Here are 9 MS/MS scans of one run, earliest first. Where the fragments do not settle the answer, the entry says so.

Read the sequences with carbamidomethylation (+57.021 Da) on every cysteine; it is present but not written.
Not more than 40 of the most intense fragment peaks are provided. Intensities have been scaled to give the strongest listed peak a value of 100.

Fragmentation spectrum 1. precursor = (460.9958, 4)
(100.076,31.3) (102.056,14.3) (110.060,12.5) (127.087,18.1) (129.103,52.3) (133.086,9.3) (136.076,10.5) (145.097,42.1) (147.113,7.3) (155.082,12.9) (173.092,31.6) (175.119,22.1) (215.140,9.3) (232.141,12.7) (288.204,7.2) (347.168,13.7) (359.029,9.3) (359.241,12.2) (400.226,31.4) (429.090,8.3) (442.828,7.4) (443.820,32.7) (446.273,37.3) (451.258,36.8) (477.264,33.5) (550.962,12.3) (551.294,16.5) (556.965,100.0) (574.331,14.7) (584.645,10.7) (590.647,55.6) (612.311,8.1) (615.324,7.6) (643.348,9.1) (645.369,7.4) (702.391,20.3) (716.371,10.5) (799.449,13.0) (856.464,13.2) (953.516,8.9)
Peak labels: [(175.12, "y_1"), (288.20, "y_2"), (359.24, "y_3"), (446.27, "y_4"), (574.33, "y_5"), (645.37, "y_6"), (702.39, "y_7"), (799.45, "y_8"), (400.23, "y_8^2"), (856.46, "y_9"), (953.52, "y_10"), (477.26, "y_10^2"), (556.97, "y_17^3"), (590.65, "y_18^3"), (173.09, "b_2"), (155.08, "b_2-H2O"), (145.10, "a_2")]
Best hit: ATGGN[Deamidated]RTKTPGPGAQSALR
Reliability: 0.98
Also possible: none
Chemical formula: C75H129N27O27
Precursor error: -0.6 ppm
Organism: Homo sapiens
Neutral mass: 1839.954 Da

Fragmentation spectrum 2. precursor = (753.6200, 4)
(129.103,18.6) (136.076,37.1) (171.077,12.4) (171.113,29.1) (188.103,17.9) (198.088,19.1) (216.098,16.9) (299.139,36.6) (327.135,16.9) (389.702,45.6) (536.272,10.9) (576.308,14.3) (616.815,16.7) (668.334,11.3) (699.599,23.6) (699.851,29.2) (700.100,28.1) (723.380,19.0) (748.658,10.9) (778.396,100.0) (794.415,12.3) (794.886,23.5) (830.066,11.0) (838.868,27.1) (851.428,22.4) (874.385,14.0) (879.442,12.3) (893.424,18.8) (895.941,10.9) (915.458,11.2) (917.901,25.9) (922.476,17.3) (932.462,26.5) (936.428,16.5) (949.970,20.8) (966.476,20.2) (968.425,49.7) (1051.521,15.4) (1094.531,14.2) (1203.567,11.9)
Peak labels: [(778.40, "y_8"), (389.70, "y_8^2"), (879.44, "y_9"), (966.48, "y_10"), (1094.53, "y_11"), (895.94, "y_19^2"), (830.07, "y_25^3"), (932.46, "y_28^3"), (699.60, "y_28^4"), (216.10, "b_2"), (198.09, "b_2-H2O"), (1203.57, "b_11-NH3"), (893.42, "b_18-H2O^2"), (949.97, "b_19-H2O^2"), (188.10, "a_2"), (699.85, "y_28^4 iso1"), (700.10, "y_28^4 iso2")]
Best hit: QSPPLPGREEEPGLGDSGIQSTPGSGHAPR via the M+1 peak
Reliability: 0.60
Also possible: other - 0.40
Neutral mass: 3010.451 Da (M+1 peak)

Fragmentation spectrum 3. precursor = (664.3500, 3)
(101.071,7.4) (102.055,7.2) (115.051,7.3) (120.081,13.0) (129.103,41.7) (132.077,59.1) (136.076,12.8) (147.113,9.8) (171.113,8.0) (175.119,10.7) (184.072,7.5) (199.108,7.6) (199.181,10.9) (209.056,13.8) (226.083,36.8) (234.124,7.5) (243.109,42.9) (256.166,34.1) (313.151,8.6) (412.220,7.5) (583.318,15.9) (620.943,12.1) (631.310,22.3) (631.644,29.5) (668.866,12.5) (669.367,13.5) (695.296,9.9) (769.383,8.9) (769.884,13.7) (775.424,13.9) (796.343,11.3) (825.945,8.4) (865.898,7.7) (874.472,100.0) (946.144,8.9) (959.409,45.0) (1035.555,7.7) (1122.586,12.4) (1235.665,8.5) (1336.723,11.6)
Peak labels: [(147.11, "y_1"), (1035.56, "y_10"), (1122.59, "y_11"), (1235.67, "y_12"), (1336.72, "y_13"), (668.87, "y_13^2"), (775.42, "y_15^2"), (825.95, "y_16^2"), (874.47, "y_17^2"), (583.32, "y_17^3"), (243.11, "b_2"), (129.10, "y_1-H2O"), (226.08, "b_2-NH3"), (313.15, "internal PTN"), (412.22, "internal PTNV"), (101.07, "imm(Q)"), (120.08, "imm(F)"), (669.37, "y_13^2 iso1")]
Best hit: NQPTNVTLSSGFVADRGVK via the M+1 peak
Reliability: 0.90
Also possible: none
Chemical formula: C85H140N26O29
Organism: Homo sapiens
Neutral mass: 1990.028 Da (M+1 peak)

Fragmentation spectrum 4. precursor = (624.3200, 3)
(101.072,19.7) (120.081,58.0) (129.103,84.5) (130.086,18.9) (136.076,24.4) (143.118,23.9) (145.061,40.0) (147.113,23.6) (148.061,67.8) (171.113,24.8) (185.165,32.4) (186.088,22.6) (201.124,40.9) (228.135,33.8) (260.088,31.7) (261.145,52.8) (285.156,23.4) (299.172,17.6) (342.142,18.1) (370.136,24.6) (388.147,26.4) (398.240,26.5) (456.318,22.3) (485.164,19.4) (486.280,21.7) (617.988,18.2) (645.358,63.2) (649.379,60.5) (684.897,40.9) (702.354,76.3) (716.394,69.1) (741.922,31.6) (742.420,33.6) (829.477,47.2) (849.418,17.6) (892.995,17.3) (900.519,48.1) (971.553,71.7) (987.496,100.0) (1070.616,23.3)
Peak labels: [(147.11, "y_1"), (645.36, "y_6"), (716.39, "y_7"), (829.48, "y_8"), (900.52, "y_9"), (971.55, "y_10"), (486.28, "y_10^2"), (1070.62, "y_11"), (649.38, "y_14^2"), (684.90, "y_15^2"), (145.06, "b_2"), (260.09, "b_3"), (388.15, "b_5"), (129.10, "y_1-H2O"), (130.09, "y_1-NH3"), (370.14, "b_5-H2O"), (485.16, "b_6-H2O"), (143.12, "internal GL-CO"), (171.11, "internal GL"), (186.09, "internal AGG"), (228.14, "internal GGL"), (299.17, "internal AGGL")]
Best hit: SGDGAN[Deamidated]AGGLVAAIAPKGSEK
Reliability: 0.90
Also possible: SGDGANAGGLVAAIAPKGSEK via the M+1 peak - 0.10
The 1 Da shift has two readings: isotope or deamidation.
Chemical formula: C78H131N23O30
Precursor error: -2.7 ppm
Organism: Homo sapiens
Neutral mass: 1869.938 Da

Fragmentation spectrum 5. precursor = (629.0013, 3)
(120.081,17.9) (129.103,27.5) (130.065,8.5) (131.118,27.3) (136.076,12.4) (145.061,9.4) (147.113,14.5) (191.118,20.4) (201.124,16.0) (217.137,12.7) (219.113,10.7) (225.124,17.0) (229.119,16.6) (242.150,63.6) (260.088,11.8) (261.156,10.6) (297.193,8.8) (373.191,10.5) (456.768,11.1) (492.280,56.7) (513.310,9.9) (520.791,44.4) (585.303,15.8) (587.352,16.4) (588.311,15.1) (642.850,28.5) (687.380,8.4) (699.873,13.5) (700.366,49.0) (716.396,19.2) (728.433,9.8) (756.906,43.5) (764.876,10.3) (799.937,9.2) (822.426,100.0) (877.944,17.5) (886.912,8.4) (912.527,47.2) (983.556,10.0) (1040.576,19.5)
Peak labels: [(588.31, "y_5"), (687.38, "y_6"), (912.53, "y_8"), (456.77, "y_8^2"), (513.31, "y_9^2"), (642.85, "y_12^2"), (700.37, "y_13^2"), (756.91, "y_14^2"), (822.43, "y_15^2"), (242.15, "b_2"), (373.19, "b_3"), (877.94, "y_16-NH3^2"), (225.12, "b_2-NH3"), (145.06, "internal GS"), (201.12, "internal IN[Deamidated]-CO"), (229.12, "internal IN[Deamidated]"), (260.09, "internal N[Deamidated]GS")]
Best hit: IQMIN[Deamidated]GSDLPKVSTQPR
Reliability: 0.99
Also possible: none
Chemical formula: C80H137N23O27S
Precursor error: +2.4 ppm
Organism: Homo sapiens
Neutral mass: 1883.982 Da
Probable second peptide in the scan: AFGPGLEGGLVNK (2+), giving y_1 147.11, b_2 219.11, y_2 261.16, y_6 587.35, y_7 716.40, y_10 983.56, y_11 1040.58

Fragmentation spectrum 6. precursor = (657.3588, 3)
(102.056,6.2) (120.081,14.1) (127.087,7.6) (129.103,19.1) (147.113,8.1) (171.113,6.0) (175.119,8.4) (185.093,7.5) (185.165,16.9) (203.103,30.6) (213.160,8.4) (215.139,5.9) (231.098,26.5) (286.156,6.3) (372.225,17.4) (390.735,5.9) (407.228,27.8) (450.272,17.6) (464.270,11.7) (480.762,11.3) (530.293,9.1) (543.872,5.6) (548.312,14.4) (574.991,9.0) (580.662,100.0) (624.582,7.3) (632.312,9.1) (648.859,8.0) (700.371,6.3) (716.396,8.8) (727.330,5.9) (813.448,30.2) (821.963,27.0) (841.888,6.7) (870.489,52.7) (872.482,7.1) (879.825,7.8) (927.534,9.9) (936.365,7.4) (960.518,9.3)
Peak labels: [(147.11, "y_1"), (372.23, "y_3"), (530.29, "y_5"), (716.40, "y_7"), (813.45, "y_8"), (407.23, "y_8^2"), (960.52, "y_9"), (480.76, "y_9^2"), (821.96, "y_16^2"), (548.31, "y_16^3"), (870.49, "y_17^2"), (580.66, "y_17^3"), (231.10, "b_2"), (129.10, "y_1-H2O"), (203.10, "a_2"), (171.11, "internal VA"), (185.09, "internal PS"), (215.14, "internal IT"), (102.06, "imm(E)"), (120.08, "imm(F)")]
Best hit: TEPPGSITKVFPSVASPQK
Reliability: 0.90
Also possible: none
Chemical formula: C89H144N22O28
Precursor error: +1.3 ppm
Organism: Homo sapiens
Neutral mass: 1969.055 Da

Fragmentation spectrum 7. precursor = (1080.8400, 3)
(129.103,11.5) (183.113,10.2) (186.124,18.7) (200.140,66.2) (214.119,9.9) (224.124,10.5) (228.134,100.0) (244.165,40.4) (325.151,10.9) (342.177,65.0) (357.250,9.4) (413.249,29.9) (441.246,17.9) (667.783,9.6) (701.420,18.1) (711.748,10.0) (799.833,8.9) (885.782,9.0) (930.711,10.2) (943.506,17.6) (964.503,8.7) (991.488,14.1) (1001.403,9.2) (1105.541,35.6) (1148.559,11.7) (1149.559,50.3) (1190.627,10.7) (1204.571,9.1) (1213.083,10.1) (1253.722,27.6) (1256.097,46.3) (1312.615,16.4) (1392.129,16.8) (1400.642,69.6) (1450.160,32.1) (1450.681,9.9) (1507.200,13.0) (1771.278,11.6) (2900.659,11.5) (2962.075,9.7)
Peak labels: [(244.17, "y_2"), (357.25, "y_3"), (701.42, "y_6"), (1148.56, "y_21^2"), (1256.10, "y_23^2"), (1400.64, "y_25^2"), (1507.20, "y_27^2"), (228.13, "b_2"), (342.18, "b_3"), (441.25, "b_4"), (129.10, "y_1-H2O"), (1392.13, "y_25-NH3^2"), (325.15, "b_3-NH3"), (200.14, "a_2"), (413.25, "a_4"), (186.12, "internal NV-CO"), (214.12, "internal NV")]
Best hit: NLNVCESQSLDSGSCSALQNEFVSEKLPK
Reliability: 0.90
Also possible: none
Chemical formula: C134H218N38O51S2
Precursor error: -2.9 ppm
Organism: Homo sapiens
Neutral mass: 3239.498 Da

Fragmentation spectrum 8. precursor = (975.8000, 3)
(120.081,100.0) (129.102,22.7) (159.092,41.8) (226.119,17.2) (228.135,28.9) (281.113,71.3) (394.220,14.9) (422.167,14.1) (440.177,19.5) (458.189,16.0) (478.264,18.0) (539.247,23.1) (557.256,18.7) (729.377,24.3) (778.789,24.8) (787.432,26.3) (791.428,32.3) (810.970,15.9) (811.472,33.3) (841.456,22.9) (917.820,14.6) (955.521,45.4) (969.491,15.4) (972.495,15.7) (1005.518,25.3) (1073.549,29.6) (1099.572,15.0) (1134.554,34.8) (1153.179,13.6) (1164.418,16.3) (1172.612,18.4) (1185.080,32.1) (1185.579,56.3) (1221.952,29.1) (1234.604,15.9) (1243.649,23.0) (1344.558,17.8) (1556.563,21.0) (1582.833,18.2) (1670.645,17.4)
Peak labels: [(841.46, "y_8"), (972.50, "y_9"), (1073.55, "y_10"), (1172.61, "y_11"), (1243.65, "y_12"), (791.43, "y_15^2"), (969.49, "y_19^2"), (1134.55, "y_23^2"), (1185.08, "y_24^2"), (1234.60, "y_25^2"), (458.19, "b_5"), (557.26, "b_6"), (1344.56, "b_15"), (129.10, "y_1-H2O"), (440.18, "b_5-H2O"), (539.25, "b_6-H2O"), (226.12, "internal PQ"), (120.08, "imm(F)"), (1185.58, "y_24^2 iso1")]
Best hit: SGPSEVTGSDASGPDPQLAVTMGFTGFGKK
Reliability: 0.90
Also possible: none
Chemical formula: C126H197N33O45S
Precursor error: -2.7 ppm
Organism: Homo sapiens
Neutral mass: 2924.378 Da

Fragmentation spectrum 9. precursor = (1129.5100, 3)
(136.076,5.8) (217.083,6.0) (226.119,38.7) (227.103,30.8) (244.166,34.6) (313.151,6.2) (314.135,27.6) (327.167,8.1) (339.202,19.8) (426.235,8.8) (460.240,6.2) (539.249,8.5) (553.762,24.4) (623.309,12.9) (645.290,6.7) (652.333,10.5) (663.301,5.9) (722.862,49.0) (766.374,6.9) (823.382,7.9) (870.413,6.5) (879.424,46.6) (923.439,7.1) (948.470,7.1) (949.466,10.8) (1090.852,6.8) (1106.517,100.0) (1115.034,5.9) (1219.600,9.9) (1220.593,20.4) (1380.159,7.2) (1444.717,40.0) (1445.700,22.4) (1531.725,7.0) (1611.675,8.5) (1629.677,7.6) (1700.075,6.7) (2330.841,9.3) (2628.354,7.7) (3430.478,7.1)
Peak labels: [(244.17, "y_2"), (460.24, "y_4"), (623.31, "y_5"), (823.38, "y_7"), (1106.52, "y_9"), (553.76, "y_9^2"), (1219.60, "y_10"), (1444.72, "y_12"), (722.86, "y_12^2"), (766.37, "y_13^2"), (879.42, "y_15^2"), (217.08, "b_2"), (663.30, "b_6"), (1629.68, "b_15"), (870.41, "y_15-H2O^2"), (645.29, "b_6-H2O"), (1611.68, "b_15-H2O"), (226.12, "internal PQ"), (227.10, "internal PE"), (313.15, "internal SPQ"), (314.14, "internal SPE"), (339.20, "internal PQL"), (426.24, "internal SPQL"), (539.25, "internal PESPQ"), (652.33, "internal PESPQL"), (136.08, "imm(Y)")]
Best hit: SEGFELYNNSTQN[Deamidated]GSPESPQLPWAEYSEPK
Reliability: 0.40
Also possible: SEGFELYNNSTQNGSPESPQLPWAEYSEPK via the M+1 peak - 0.30; SEGFELYN[Deamidated]NSTQNGSPESPQLPWAEYSEPK - 0.10; SEGFELYNN[Deamidated]STQNGSPESPQLPWAEYSEPK - 0.05; other - 0.15
Organism: Homo sapiens
Neutral mass: 3385.508 Da

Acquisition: Origin (species): Homo sapiens. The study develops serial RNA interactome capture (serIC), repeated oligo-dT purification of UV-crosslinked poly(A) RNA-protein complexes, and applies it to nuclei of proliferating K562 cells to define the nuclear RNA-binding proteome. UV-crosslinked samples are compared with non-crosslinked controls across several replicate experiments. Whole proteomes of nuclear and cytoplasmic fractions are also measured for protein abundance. The sample: strain: K562; material: cytoplasmic fraction; extract: total protein; method: nanoLC-MS/MS Q Exactive Plus, data-dependent. Enzymatic digestion was performed using trypsin. Fragmentation | HCD.